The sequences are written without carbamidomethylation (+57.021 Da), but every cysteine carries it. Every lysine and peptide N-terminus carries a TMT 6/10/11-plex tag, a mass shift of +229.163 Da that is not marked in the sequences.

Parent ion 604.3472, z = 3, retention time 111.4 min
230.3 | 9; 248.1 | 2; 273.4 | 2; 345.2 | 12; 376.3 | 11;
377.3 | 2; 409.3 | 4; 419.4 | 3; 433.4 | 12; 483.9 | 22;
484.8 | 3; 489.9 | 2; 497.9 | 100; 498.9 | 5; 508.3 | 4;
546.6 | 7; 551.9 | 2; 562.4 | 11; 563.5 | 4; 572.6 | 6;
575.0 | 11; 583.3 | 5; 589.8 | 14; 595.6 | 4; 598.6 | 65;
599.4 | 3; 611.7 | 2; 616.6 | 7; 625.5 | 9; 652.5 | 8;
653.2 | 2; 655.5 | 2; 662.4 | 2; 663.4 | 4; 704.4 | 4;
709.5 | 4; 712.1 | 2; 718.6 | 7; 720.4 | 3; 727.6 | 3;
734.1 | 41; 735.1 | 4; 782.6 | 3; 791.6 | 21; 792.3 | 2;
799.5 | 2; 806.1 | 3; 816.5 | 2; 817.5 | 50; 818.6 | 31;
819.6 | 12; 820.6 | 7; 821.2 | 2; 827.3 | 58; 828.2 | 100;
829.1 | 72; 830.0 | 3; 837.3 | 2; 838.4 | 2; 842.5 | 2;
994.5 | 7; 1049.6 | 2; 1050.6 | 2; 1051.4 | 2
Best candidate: DYKEPGTWK, confident
Modifications: only the fixed ones | Molecular formula: C76[13C]12H134N15[15N]3O22 | Intensity explained: 51% | Backbone bonds with an ion: 8 of 8 | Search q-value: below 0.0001 | Protein: Flavin-containing monooxygenase 3 (Fmo3, Q9EQ76) | Protein positions: 175-183 | Taxon: Rattus norvegicus | Neutral mass: 1810.020 Da
What each peak is:
497.9	b4^2+
598.6	precursor-H2O^3+
817.5	y5
734.1	y8^2+
818.6	y5 isotope
483.9	y8-H2O^3+ or y8-NH3^3+
345.2	b1
433.4	b3^2+
562.4	y2
376.3	y1
575.0	b6^2+
625.5	b7^2+
652.5	y7^2+
718.6	b8^2+
994.5	b4
663.4	y3
508.3	b2
409.3	y5^2+
563.5	y2 isotope
720.4	y4
377.3	y1 isotope
799.5	y5-H2O

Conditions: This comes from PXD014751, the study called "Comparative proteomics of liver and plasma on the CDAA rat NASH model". Sample source (organism): Rattus norvegicus. Sample details: strain: Han Wistar (RjHan:WI); time: 12 weeks on diet; diet: CDAA and CSAA animals mixed in one TMT plex. Proteins were subjected to digestion with trypsin. Fragmentation was carried out by CID, with Orbitrap Fusion Lumos as the instrument. Fragment m/z values are accurate only to about 0.5.